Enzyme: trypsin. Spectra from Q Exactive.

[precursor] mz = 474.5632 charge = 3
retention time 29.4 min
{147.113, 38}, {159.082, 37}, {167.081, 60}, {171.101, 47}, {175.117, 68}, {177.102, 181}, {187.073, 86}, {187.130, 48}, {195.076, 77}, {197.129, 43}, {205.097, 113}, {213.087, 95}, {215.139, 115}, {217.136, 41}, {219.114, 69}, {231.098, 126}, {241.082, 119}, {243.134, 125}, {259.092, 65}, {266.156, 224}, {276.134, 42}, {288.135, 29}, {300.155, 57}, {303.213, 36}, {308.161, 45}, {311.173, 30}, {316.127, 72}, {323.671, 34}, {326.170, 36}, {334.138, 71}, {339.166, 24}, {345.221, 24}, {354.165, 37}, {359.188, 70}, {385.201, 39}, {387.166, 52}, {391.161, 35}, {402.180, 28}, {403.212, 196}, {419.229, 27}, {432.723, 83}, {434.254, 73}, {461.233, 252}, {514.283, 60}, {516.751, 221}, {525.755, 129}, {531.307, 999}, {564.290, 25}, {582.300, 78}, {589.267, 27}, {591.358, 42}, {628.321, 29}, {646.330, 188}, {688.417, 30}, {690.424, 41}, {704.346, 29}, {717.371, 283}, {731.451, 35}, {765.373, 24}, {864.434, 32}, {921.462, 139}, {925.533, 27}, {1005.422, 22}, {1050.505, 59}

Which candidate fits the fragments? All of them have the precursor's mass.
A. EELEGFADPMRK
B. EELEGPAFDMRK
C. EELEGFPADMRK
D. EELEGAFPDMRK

The answer is EELEGFADPMRK, option A. Count the b and y ions that match: 17 for A, 11 for B, 13 for C and 13 for D.

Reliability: confident
Identified fragments: 147.113 y1 +K, 303.213 y2 +R, 434.254 y3 +M, 531.307 y4 +P, 266.156 y4(2+), 646.330 y5 +D, 323.671 y5(2+), 717.371 y6 +A, 359.188 y6(2+), 864.434 y7 +F, 432.723 y7(2+), 921.462 y8 +G, 461.233 y8(2+), 1050.505 y9 +E, 525.755 y9(2+), 582.300 y10(2+) +L, 259.092 b2 +EE, 514.283 y4-NH3, 628.321 y5-H2O, 516.751 y9-H2O(2+), 241.082 b2-H2O, 354.165 b3-H2O, 231.098 a2, 177.102 int(GF-CO), 187.073 int(EG), 205.097 int(GF), 213.087 int(DP), 215.139 int(EL-CO), 219.114 int(FA), 243.134 int(EL), 276.134 int(GFA), 300.155 int(LEG), 316.127 int(EGF-H2O), 334.138 int(EGF), 385.201 int(PMR), 391.161 int(GFAD)